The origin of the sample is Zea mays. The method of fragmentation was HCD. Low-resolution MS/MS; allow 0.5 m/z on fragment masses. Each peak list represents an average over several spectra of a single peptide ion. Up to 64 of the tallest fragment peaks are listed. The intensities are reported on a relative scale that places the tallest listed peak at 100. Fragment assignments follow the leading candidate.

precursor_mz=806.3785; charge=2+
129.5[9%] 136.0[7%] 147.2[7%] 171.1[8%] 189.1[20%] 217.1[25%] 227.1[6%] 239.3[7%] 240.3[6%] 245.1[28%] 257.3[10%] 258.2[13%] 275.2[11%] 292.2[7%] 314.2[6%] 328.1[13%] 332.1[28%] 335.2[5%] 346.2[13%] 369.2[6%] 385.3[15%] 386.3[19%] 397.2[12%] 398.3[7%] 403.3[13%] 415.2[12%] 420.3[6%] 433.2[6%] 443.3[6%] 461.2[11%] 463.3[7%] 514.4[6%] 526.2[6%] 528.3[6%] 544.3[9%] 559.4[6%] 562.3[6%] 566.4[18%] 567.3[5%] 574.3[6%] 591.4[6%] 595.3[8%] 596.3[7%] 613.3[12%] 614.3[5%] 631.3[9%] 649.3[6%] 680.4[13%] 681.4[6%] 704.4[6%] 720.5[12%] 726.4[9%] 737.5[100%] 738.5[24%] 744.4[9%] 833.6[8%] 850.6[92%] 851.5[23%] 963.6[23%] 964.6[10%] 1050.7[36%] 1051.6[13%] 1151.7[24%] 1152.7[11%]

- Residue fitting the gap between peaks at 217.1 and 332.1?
  The gap is 115.0, which matches aspartate (D), residue mass 115.0.

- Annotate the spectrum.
  147.2 -> y1+; 275.2 -> y2+; 403.3 -> y3+; 566.4 -> y4+; 680.4 -> y5+; 737.5 -> y6+; 850.6 -> y7+; 963.6 -> y8+; 1050.7 -> y9+; 1151.7 -> y10+; 217.1 -> b2+; 332.1 -> b3+; 461.2 -> b4+; 562.3 -> b5+; 649.3 -> b6+; 257.3 -> y2-H2O+; 258.2 -> y2-NH3+; 385.3 -> y3-H2O+; 386.3 -> y3-NH3+; 720.5 -> y6-NH3+; 833.6 -> y7-NH3+; 314.2 -> b3-H2O+; 443.3 -> b4-H2O+; 544.3 -> b5-H2O+; 631.3 -> b6-H2O+; 744.4 -> b7-H2O+; 189.1 -> a2+; 433.2 -> a4+; 136.0 -> immonium Y; 567.3 -> y4+ iso1; 681.4 -> y5+ iso1; 738.5 -> y6+ iso1; 851.5 -> y7+ iso1; 964.6 -> y8+ iso1; 1051.6 -> y9+ iso1; 1152.7 -> y10+ iso1

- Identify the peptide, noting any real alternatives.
  SEDETSIIGNYQQK
Probability: 99%

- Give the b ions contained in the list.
  b2, b3, b4, b5 and b6.

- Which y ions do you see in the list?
  y1, y2, y3, y4, y5, y6, y7, y8, y9 and y10.

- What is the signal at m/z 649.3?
  That's b6+ at m/z 649.3, in other words the first 6 residues (SEDETS), charge 1+.

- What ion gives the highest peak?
  m/z 737.5 is due to y6+, that is, the last 6 residues (GNYQQK), charge 1+.